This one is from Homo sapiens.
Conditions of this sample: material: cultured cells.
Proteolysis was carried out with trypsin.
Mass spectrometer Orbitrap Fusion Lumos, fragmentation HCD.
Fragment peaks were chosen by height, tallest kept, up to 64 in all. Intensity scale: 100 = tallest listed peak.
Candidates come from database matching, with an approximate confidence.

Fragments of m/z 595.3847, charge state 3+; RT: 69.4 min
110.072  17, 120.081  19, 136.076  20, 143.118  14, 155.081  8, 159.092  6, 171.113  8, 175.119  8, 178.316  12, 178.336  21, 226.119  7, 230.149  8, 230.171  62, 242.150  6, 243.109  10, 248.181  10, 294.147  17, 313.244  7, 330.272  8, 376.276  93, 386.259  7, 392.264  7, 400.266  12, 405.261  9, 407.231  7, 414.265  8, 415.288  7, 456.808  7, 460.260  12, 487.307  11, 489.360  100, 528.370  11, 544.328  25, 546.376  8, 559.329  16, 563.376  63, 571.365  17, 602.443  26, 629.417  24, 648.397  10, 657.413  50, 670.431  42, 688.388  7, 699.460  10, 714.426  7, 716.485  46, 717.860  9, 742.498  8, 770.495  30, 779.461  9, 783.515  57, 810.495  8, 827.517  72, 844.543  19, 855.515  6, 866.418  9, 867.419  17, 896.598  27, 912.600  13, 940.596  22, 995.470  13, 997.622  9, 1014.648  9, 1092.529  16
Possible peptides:
1. K[TMT6plex]EGLLGLQNLLK[TMT6plex] (high, 90%)
2. [TMT6plex]-KEGLLGLQNLLK[TMT6plex] (very low, 10%)
Localization is not certain.
Modified residues: a TMT 6/10/11-plex tag on K1 and a TMT 6/10/11-plex tag on K12; Elemental formula: C76[13C]8H148N18[15N]2O21; Mass error: -0.8 ppm; Bond coverage: 10 of 11; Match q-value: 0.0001; Neutral mass: 1783.132 Da
Annotation (first sequence): 143.118 = int. GL-CO; 171.113 = int. GL; 230.171 = intact tag; 242.150 = int. LQ; 243.109 = int. QN; 330.272 = a1+; 376.276 = y1+; 405.261 = b6-H2O++; 414.265 = b6++; 487.307 = b2+; 489.360 = y2+; 544.328 = b3+; 602.443 = y3+; 629.417 = a4+; 648.397 = b10++; 657.413 = b4+; 699.460 = y4-NH3+; 716.485 = y4+; 742.498 = a5+; 770.495 = b5+; 810.495 = b6-NH3+; 827.517 = b6+; 844.543 = y5+; 912.600 = a7+; 940.596 = b7+; 997.622 = y7-NH3+; 1014.648 = y7+